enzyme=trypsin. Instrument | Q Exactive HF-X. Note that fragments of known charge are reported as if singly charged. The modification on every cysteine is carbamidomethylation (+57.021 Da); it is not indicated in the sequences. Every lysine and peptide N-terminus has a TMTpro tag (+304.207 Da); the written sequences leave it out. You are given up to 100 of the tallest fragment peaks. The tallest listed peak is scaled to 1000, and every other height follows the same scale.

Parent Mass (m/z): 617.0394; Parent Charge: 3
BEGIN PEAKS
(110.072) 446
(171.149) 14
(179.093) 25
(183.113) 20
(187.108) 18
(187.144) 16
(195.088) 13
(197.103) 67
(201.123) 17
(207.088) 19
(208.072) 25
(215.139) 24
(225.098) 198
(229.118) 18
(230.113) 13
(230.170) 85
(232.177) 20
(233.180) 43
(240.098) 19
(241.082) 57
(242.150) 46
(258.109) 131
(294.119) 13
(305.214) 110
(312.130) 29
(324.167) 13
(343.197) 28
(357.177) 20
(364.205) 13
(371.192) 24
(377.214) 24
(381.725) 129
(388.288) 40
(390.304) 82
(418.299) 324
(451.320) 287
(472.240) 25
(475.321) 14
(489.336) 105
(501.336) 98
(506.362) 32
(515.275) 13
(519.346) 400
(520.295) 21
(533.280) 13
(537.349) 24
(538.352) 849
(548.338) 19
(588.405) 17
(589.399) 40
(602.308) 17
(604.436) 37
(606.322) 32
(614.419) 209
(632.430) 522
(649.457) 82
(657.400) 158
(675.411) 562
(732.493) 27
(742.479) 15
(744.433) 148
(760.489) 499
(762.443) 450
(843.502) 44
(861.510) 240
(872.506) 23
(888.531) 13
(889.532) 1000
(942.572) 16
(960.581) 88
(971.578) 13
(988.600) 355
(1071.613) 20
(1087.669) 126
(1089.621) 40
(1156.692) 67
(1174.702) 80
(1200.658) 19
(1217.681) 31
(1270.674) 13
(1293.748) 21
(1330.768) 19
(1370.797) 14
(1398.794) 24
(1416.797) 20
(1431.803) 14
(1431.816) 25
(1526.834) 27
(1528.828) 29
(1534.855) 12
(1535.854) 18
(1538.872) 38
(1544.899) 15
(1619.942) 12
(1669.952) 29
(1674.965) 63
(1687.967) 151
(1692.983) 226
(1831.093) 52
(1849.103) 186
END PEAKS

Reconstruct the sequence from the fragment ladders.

The precursor sits at m/z 617.0394 with charge 3+, so the neutral mass is 1848.096 Da.

y series, C-terminal residue first, counted from water plus a proton (19.018):
y1 451.320: +432.302 = K(+304.21)
y2 538.352: +87.032 = S
y3 675.411: +137.059 = H
y4 762.443: +87.032 = S
y5 861.510: +99.067 = V
y6 960.581: +99.071 = V
y7 1089.621: +129.040 = E
y8 1217.681: +128.060 = Q
y9 1330.768: +113.087 = L/I
y10 1431.816: +101.048 = T
End of the y ladder to MH+: 417.29 = L/I with the terminal +304.21

b-ion series, N-terminus onward, starting at 1.007 (a proton):
b1 418.299: +417.292 = L/I with the terminal +304.21
b2 519.346: +101.047 = T
b3 632.430: +113.084 = L/I
b4 760.489: +128.059 = Q
b5 889.532: +129.043 = E
b6 988.600: +99.068 = V
b7 1087.669: +99.069 = V
b8 1174.702: +87.033 = S
b10 1398.794: +224.092 = a gap that may be H + S (this step gives no order)
Remainder from the last b ion to MH+ minus water: 432.30 = K(+304.21)

The matched peptide reads ITLQEVVSHSK and has a calculated mass of 1848.097 Da. The steps do not tell L from I, so the letters chosen there are not shown by the ladders.

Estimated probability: 0.99
Matched peaks: imm. H at 110.072; VS internal at 187.108; TL-CO internal at 187.144; SH-CO internal at 197.103; EV-CO internal at 201.123; SH-H2O internal at 207.088; TL internal at 215.139; SH internal at 225.098; EV internal at 229.118; QE-CO internal at 230.113; QE-H2O internal at 240.098; LQ internal at 242.150; QE internal at 258.109; SHS-H2O internal at 294.119; whole tag at 305.214; SHS internal at 312.130; VSH internal at 324.167; TLQ internal at 343.197; QEV internal at 357.177; LQE internal at 371.192; y4^2 at 381.725; a1 at 390.304; b1 at 418.299; y1 at 451.320; TLQE internal at 472.240; b2-H2O at 501.336; b2 at 519.346; y2 at 538.352; a3 at 604.436; b3-H2O at 614.419; b3 at 632.430; y3-H2O at 657.400; y3 at 675.411; a4 at 732.493; b4-H2O at 742.479; y4-H2O at 744.433; b4 at 760.489; y4 at 762.443; y5-H2O at 843.502; y5 at 861.510; b5-NH3 at 872.506; b5 at 889.532; y6-H2O at 942.572; y6 at 960.581; b6-NH3 at 971.578; b6 at 988.600; y7-H2O at 1071.613; b7 at 1087.669; y7 at 1089.621; b8-H2O at 1156.692; b8 at 1174.702; y8-NH3 at 1200.658; y8 at 1217.681; b9-H2O at 1293.748; y9 at 1330.768; a10 at 1370.797; b10 at 1398.794; y10 at 1431.816; precursor at 1849.103